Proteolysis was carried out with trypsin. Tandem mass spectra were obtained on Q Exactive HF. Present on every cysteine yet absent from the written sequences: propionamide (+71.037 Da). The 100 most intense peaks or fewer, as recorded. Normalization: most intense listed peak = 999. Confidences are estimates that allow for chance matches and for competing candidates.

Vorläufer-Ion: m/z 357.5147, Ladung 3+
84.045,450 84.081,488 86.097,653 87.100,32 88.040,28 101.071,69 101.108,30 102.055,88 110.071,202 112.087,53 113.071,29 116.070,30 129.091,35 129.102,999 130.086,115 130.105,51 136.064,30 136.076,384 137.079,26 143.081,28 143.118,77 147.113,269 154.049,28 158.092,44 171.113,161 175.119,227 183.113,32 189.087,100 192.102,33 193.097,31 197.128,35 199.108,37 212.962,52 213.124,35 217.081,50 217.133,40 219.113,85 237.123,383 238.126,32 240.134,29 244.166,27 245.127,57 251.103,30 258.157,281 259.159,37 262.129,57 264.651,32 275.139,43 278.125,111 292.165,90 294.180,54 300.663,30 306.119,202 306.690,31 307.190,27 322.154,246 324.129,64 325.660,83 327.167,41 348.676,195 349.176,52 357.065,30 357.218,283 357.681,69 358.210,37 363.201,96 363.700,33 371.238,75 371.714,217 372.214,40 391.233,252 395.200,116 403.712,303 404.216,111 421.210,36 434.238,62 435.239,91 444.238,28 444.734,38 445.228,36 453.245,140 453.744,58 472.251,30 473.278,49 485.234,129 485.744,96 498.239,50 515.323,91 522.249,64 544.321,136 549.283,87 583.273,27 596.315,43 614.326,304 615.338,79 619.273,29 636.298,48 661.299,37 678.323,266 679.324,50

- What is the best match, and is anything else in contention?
  TYKENIM(+15.99)R
Certainty: firm
Runners-up: none found

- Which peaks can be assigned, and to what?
  175.119 y(1), 322.154 y(2), 435.239 y(3), 549.283 y(4), 678.323 y(5), 403.712 y(6)^2+, 522.249 b(4), 636.298 b(5), 158.092 y(1)-17, 258.157 y(2)-64, 371.238 y(3)-64, 614.326 y(5)-64, 661.299 y(5)-17, 371.714 y(6)-64^2+, 395.200 y(6)-17^2+, 619.273 b(5)-17, 237.123 a(2), 421.210 YKE internal, 84.045 E-18 immonium, 84.081 K-17 immonium, 86.097 L/I immonium, 101.108 K immonium, 102.055 E immonium, 112.087 R-17 immonium, 136.076 Y immonium, 87.100 L/I immonium isotope, 137.079 Y immonium isotope, 238.126 a(2) isotope, 259.159 y(2)-64 isotope, 372.214 y(6)-64^2+ isotope, 404.216 y(6)^2+ isotope, 679.324 y(5) isotope